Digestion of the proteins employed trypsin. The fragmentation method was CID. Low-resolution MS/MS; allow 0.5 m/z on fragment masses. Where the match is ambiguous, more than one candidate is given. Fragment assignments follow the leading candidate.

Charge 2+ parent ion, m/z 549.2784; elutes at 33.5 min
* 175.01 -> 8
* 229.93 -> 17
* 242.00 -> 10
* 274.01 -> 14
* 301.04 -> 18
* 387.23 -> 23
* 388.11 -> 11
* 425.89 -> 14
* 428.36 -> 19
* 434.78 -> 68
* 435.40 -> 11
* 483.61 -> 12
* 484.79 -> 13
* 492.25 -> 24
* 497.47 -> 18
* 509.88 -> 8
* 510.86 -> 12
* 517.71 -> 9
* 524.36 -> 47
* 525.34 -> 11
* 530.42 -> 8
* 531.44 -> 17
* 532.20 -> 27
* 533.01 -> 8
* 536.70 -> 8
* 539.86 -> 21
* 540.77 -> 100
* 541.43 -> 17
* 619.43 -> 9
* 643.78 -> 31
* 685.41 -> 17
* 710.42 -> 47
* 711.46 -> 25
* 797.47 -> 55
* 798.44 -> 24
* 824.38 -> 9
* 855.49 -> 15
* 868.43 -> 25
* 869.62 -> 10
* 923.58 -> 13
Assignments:
mz,ion
175.01,y1
229.93,b2
274.01,y2
301.04,b3
387.23,y3
434.78,y7++
492.25,y8++
524.36,y4
525.34,y4 13C
710.42,y5
711.46,y5 13C
797.47,y6
798.44,y6 13C
824.38,b7
868.43,y7
869.62,y7 13C
923.58,b8
Call: NDASWHLVR (99%)
Modified residues: none | Calculated mass: 1096.5414 Da | Precursor mass error: +0.8 ppm | Matched intensity: 51% | Specificity: one end was not made by the enzyme